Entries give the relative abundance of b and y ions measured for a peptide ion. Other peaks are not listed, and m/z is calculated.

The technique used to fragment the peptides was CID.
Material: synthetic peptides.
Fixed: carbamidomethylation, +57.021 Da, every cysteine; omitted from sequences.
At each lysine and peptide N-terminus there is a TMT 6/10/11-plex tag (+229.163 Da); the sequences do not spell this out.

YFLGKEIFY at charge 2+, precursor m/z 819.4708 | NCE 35
(329.150) 1 <y2>
(393.234) 14 <b1>
(534.336) 14 <b5(2+)>
(540.302) 17 <b2>
(598.858) 100 <b6(2+)>
(653.386) 13 <b3>
(655.400) 94 <b7(2+)>
(710.407) 3 <b4>
(728.934) 84 <b8(2+)>
(928.534) 4 <y5>
(985.556) 25 <y6>
(1067.665) 2 <b5>
(1098.640) 16 <y7>
(1196.708) 2 <b6>
(1245.708) 24 <y8>
(1309.792) 2 <b7>

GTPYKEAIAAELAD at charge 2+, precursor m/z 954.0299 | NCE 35
(388.239) 3 <b2>
(589.283) 1 <y6>
(603.350) 15 <b7(2+)>
(648.355) 1 <b4>
(659.892) 23 <b8(2+)>
(695.411) 28 <b9(2+)>
(702.367) 1 <y7>
(730.929) 31 <b10(2+)>
(760.414) 1 <y12(2+)>
(773.404) 3 <y8>
(795.451) 100 <b11(2+)>
(810.938) 3 <y13(2+)>
(851.993) 70 <b12(2+)>
(887.511) 68 <b13(2+)>
(902.447) 1 <y9>
(1005.613) 1 <b5>
(1134.656) 2 <b6>
(1205.693) 2 <b7>
(1318.777) 4 <b8>
(1389.814) 1 <b9>
(1519.821) 2 <y12>

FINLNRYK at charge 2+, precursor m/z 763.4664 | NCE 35
(376.276) 74 <y1>
(377.239) 91 <b1>
(405.245) 1 <y4(2+)>
(461.787) 21 <y5(2+)>
(490.323) 52 <b2>
(494.301) 34 <b6(2+)>
(518.809) 8 <y6(2+)>
(539.339) 57 <y2>
(575.832) 25 <b7(2+)>
(604.366) 47 <b3>
(695.440) 23 <y3>
(717.450) 32 <b4>
(809.483) 34 <y4>
(831.493) 21 <b5>
(922.567) 30 <y5>
(987.594) 42 <b6>
(1036.610) 100 <y6>
(1149.694) 98 <y7>
(1150.657) 76 <b7>

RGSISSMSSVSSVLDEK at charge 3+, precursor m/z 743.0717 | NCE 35
(367.218) 4 <y4(2+)>
(376.276) 38 <y1>
(386.271) 2 <b1>
(409.240) 4 <b6(2+)>
(416.753) 5 <y5(2+)>
(443.293) 5 <b2>
(460.269) 2 <y6(2+)>
(474.760) 8 <b7(2+)>
(503.785) 2 <y7(2+)>
(505.318) 55 <y2>
(518.276) 9 <b8(2+)>
(530.325) 9 <b3>
(553.319) 26 <y8(2+)>
(561.792) 44 <b9(2+)>
(596.835) 10 <y9(2+)>
(611.327) 46 <b10(2+)>
(620.345) 80 <y3>
(640.351) 16 <y10(2+)>
(643.409) 31 <b4>
(654.843) 100 <b11(2+)>
(698.359) 75 <b12(2+)>
(705.871) 19 <y11(2+)>
(730.441) 12 <b5>
(733.429) 89 <y4>
(747.893) 16 <b13(2+)>
(749.387) 6 <y12(2+)>
(792.903) 9 <y13(2+)>
(804.435) 85 <b14(2+)>
(817.473) 6 <b6>
(832.498) 26 <y5>
(849.445) 2 <y14(2+)>
(861.948) 76 <b15(2+)>
(892.961) 8 <y15(2+)>
(919.530) 24 <y6>
(921.472) 4 <y16(2+)>
(926.470) 26 <b16(2+)>
(948.513) 8 <b7>
(1006.562) 36 <y7>
(1035.545) 43 <b8>
(1105.630) 5 <y8>
(1122.578) 5 <b9>
(1192.662) 4 <y9>
(1221.646) 5 <b10>
(1308.678) 25 <b11>
(1395.710) 2 <b12>
(1494.778) 2 <b13>

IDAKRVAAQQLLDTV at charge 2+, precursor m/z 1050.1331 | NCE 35
(458.281) 5 <b2>
(607.349) 2 <y11(2+)>
(642.414) 2 <b8(2+)>
(706.443) 4 <b9(2+)>
(770.472) 8 <b10(2+)>
(785.978) 2 <y12(2+)>
(821.496) 16 <y13(2+)>
(827.014) 14 <b11(2+)>
(879.010) 2 <y14(2+)>
(883.556) 15 <b12(2+)>
(886.576) 1 <b4>
(941.070) 100 <b13(2+)>
(991.594) 6 <b14(2+)>
(1141.746) 1 <b6>
(1212.783) 2 <b7>
(1213.690) 2 <y11>
(1283.820) 2 <b8>
(1411.879) 2 <b9>
(1539.937) 1 <b10>
(1641.985) 3 <y13>
(1757.012) 1 <y14>

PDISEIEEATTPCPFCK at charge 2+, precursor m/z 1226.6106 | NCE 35
(376.276) 3 <y1>
(442.250) 15 <b2>
(536.306) 7 <y2>
(555.334) 6 <b3>
(642.366) 5 <b4>
(683.375) 1 <y3>
(771.409) 22 <b5>
(780.428) 36 <y4>
(884.493) 18 <b6>
(940.458) 7 <y5>
(1013.535) 19 <b7>
(1037.511) 100 <y6>
(1138.559) 29 <y7>
(1142.578) 32 <b8>
(1213.615) 11 <b9>
(1239.606) 12 <y8>
(1310.643) 20 <y9>
(1314.663) 14 <b10>
(1415.710) 13 <b11>
(1439.686) 10 <y10>
(1568.729) 12 <y11>
(1672.794) 6 <b13>
(1681.813) 6 <y12>
(1810.855) 2 <y13>
(1897.887) 6 <y14>
(1916.915) 1 <b15>

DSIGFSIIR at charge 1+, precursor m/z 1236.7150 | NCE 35
(432.229) 1 <b2>
(545.313) 2 <b3>
(602.335) 2 <b4>
(749.403) 5 <b5>
(805.493) 2 <y7>
(836.435) 9 <b6>
(892.525) 100 <y8>
(949.519) 11 <b7>
(1062.603) 18 <b8>

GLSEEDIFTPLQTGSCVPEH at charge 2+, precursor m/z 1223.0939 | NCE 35
(382.172) 35 <y3>
(400.276) 3 <b2>
(481.241) 11 <y4>
(487.308) 3 <b3>
(612.788) 2 <y11(2+)>
(616.350) 11 <b4>
(641.271) 5 <y5>
(663.311) 1 <y12(2+)>
(728.303) 12 <y6>
(736.846) 2 <y13(2+)>
(745.393) 13 <b5>
(785.325) 17 <y7>
(850.901) 6 <y15(2+)>
(860.420) 100 <b6>
(886.372) 24 <y8>
(915.422) 6 <y16(2+)>
(973.504) 55 <b7>
(979.944) 9 <y17(2+)>
(1014.431) 14 <y9>
(1023.460) 3 <y18(2+)>
(1080.002) 6 <y19(2+)>
(1120.572) 83 <b8>
(1127.515) 16 <y10>
(1224.568) 2 <y11>
(1318.673) 5 <b10>
(1325.615) 29 <y12>
(1431.757) 25 <b11>
(1472.684) 22 <y13>
(1559.815) 19 <b12>
(1585.768) 20 <y14>
(1660.863) 8 <b13>
(1700.795) 6 <y15>
(1717.885) 6 <b14>
(1804.917) 10 <b15>
(1829.837) 4 <y16>
(1958.880) 3 <y17>
(1964.947) 9 <b16>

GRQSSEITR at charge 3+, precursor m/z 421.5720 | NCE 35
(175.119) 15 <y1>
(222.150) 10 <b2(2+)>
(259.650) 3 <y4(2+)>
(276.167) 6 <y2>
(286.179) 4 <b3(2+)>
(287.192) 4 <b1>
(303.166) 3 <y5(2+)>
(329.695) 3 <b4(2+)>
(346.682) 3 <y6(2+)>
(373.211) 6 <b5(2+)>
(389.251) 19 <y3>
(410.712) 100 <y7(2+)>
(437.733) 27 <b6(2+)>
(443.293) 3 <b2>
(488.762) 2 <y8(2+)>
(494.275) 10 <b7(2+)>
(518.293) 10 <y4>
(544.799) 19 <b8(2+)>
(571.351) 3 <b3>
(605.325) 6 <y5>
(692.357) 4 <y6>
(820.416) 1 <y7>

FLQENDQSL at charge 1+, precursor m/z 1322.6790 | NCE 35
(377.239) 3 <b1>
(462.219) 2 <y4>
(490.323) 9 <b2>
(618.381) 17 <b3>
(747.424) 20 <b4>
(833.364) 3 <y7>
(861.467) 14 <b5>
(946.448) 2 <y8>
(976.494) 100 <b6>
(1104.552) 40 <b7>
(1191.584) 29 <b8>

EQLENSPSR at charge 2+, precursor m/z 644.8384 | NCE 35
(262.151) 1 <y2>
(359.204) 47 <y3>
(401.706) 1 <y7(2+)>
(446.236) 18 <y4>
(487.271) 33 <b2>
(560.279) 72 <y5>
(600.355) 32 <b3>
(689.321) 17 <y6>
(729.398) 83 <b4>
(802.405) 25 <y7>
(843.441) 35 <b5>
(930.473) 100 <b6>
(1027.526) 2 <b7>
(1114.558) 22 <b8>

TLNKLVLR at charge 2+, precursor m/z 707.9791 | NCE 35
(288.203) 4 <y2>
(331.218) 14 <b1>
(387.271) 5 <y3>
(429.310) 3 <y5(2+)>
(444.302) 10 <b2>
(458.305) 13 <b4(2+)>
(486.332) 2 <y6(2+)>
(500.355) 14 <y4>
(514.847) 50 <b5(2+)>
(542.874) 12 <y7(2+)>
(558.345) 10 <b3>
(564.381) 100 <b6(2+)>
(620.923) 92 <b7(2+)>
(857.613) 10 <y5>
(915.603) 11 <b4>
(971.656) 20 <y6>
(1028.687) 11 <b5>
(1084.740) 25 <y7>
(1127.755) 22 <b6>
(1240.839) 47 <b7>

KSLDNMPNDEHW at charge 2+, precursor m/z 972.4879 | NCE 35
(342.156) 7 <y2>
(471.199) 8 <y3>
(574.331) 8 <b6(2+)>
(586.226) 4 <y4>
(587.428) 10 <b1>
(622.857) 2 <b7(2+)>
(674.460) 4 <b2>
(679.879) 6 <b8(2+)>
(700.269) 1 <y5>
(737.392) 92 <b9(2+)>
(787.544) 10 <b3>
(797.321) 36 <y6>
(801.914) 42 <b10(2+)>
(870.443) 100 <b11(2+)>
(902.571) 87 <b4>
(928.362) 10 <y7>
(1016.614) 21 <b5>
(1042.405) 35 <y8>
(1147.655) 48 <b6>
(1157.432) 5 <y9>
(1244.707) 2 <b7>
(1270.516) 2 <y10>
(1357.548) 5 <y11>
(1358.750) 9 <b8>
(1473.777) 34 <b9>
(1602.820) 21 <b10>